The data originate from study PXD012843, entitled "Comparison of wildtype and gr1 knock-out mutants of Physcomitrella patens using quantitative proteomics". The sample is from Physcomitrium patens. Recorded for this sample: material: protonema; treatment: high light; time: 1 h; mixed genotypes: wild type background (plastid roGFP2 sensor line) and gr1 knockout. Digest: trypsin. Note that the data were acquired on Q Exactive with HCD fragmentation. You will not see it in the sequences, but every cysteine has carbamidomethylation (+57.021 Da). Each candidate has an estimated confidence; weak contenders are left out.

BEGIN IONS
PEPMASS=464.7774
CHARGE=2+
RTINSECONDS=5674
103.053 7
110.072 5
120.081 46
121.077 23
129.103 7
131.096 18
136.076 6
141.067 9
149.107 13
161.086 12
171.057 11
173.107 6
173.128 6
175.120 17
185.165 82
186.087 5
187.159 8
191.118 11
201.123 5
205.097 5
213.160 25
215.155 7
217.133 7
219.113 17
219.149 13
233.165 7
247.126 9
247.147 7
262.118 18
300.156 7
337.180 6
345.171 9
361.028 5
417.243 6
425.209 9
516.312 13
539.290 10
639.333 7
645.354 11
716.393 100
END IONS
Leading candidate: VIAEVLER
Assignment confidence: firm
Other candidates: none in contention
PTMs: none
Formula: C41H73N11O13
Mass error: +1.4 ppm
Matched intensity: 44%
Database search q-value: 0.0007
Taxon: Physcomitrium patens
Measured neutral mass: 927.540 Da
Order taken from the database: V1-I2, L6-E7
Fragment matches: {"y6": 716.393, "a2": 185.165, "b2": 213.160, "y1": 175.120, "y4": 516.312, "y5": 645.354, "internal AEV": 300.156, "y3": 417.243}